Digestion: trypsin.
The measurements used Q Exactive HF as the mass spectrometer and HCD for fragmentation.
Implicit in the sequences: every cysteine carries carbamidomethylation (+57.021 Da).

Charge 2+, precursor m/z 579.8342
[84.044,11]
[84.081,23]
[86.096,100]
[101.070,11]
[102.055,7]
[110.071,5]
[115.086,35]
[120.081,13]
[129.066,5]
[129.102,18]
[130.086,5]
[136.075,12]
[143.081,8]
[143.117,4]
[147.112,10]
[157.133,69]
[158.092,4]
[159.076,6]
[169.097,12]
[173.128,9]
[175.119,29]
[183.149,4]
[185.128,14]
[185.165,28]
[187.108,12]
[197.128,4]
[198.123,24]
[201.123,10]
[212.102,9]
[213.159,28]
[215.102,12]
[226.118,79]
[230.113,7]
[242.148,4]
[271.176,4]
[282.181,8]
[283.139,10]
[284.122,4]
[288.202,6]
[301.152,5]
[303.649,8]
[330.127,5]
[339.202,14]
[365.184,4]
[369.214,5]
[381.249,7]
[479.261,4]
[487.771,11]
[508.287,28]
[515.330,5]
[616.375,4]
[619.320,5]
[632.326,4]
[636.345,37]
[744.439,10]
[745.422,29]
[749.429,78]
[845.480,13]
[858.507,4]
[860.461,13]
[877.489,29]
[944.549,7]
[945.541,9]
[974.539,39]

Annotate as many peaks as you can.
84.044 → Imm-Q-NH3
86.096 → Imm-L/I
101.070 → Imm-Q
136.075 → Imm-Y
157.133 → a2
158.092 → y1-NH3
175.119 → y1
185.128 → b2
198.123 → int(PQ-CO)
226.118 → int(PQ)
242.148 → int(QL)
271.176 → y2-NH3
282.181 → b3
288.202 → y2
339.202 → int(IPQ)
479.261 → y8-NH3++
487.771 → y8++
508.287 → y4
619.320 → y5-NH3
636.345 → y5
749.429 → y6
860.461 → y7-NH3
877.489 → y7
974.539 → y8

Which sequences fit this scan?
AIPQLQGYLR
Est. probability: 99%
Could also be: none

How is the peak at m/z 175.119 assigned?
At m/z 175.119: y1, corresponding to the last residue (R), charge 1+.

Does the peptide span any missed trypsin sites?
Missed cleavages: none.

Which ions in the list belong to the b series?
b2 and b3.

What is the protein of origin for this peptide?
Large ribosomal subunit protein eL6 (RPL6, Q02878, Homo sapiens), residues 263 to 272.